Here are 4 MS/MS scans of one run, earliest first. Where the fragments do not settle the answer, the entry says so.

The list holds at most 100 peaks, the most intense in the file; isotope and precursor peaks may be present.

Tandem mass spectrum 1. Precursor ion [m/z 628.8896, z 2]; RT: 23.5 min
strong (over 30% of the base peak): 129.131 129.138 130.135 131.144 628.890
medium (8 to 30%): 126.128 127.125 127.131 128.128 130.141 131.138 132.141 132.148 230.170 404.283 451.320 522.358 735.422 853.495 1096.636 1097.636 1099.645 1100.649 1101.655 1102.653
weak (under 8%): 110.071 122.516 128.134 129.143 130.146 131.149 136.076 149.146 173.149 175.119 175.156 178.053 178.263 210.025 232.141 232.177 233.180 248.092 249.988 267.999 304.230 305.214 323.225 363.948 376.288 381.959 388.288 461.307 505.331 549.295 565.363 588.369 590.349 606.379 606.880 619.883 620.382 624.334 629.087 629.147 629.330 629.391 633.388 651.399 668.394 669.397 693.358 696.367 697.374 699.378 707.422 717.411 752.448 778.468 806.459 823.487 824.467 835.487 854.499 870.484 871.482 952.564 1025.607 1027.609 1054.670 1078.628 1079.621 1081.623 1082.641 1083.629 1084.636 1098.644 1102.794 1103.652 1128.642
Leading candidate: not identified

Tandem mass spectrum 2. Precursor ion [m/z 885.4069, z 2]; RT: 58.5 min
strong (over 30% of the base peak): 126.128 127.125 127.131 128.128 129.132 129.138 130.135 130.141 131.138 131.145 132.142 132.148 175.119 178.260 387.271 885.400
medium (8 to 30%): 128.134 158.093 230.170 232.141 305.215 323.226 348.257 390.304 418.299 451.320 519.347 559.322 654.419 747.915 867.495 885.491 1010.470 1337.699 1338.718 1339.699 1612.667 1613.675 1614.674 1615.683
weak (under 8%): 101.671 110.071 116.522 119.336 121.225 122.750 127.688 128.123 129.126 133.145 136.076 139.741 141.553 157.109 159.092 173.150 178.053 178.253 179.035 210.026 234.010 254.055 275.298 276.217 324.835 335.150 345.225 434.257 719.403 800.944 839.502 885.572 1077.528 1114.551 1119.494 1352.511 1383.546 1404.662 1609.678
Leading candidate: unidentified

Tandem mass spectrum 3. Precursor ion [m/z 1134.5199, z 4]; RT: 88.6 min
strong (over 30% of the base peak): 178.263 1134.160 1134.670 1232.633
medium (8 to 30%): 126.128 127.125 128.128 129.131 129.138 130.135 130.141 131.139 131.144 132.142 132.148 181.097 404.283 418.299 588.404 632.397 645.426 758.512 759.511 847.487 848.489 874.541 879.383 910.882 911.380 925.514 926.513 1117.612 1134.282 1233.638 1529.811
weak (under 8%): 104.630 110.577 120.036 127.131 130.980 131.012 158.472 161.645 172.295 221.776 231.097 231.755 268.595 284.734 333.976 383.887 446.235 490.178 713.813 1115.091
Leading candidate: not identified

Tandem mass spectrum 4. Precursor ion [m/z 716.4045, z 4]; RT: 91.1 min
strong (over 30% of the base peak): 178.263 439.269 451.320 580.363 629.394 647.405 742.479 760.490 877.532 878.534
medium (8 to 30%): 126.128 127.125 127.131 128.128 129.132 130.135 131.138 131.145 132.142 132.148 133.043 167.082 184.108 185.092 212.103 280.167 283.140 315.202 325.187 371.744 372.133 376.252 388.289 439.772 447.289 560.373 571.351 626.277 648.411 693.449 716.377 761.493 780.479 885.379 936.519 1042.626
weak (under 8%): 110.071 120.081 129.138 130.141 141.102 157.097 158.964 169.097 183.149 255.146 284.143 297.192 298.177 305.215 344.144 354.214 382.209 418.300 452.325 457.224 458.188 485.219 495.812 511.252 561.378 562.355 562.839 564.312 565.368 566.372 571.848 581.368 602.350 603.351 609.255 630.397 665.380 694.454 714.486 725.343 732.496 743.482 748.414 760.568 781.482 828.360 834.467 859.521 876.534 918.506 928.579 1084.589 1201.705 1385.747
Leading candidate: not identified

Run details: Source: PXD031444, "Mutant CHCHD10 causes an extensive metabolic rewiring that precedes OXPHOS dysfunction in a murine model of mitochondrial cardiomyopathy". The sample was taken from Mus musculus. Recorded for this sample: material: heart. Proteins were proteolysed with trypsin. Instrument and fragmentation method: Orbitrap Fusion Lumos, HCD.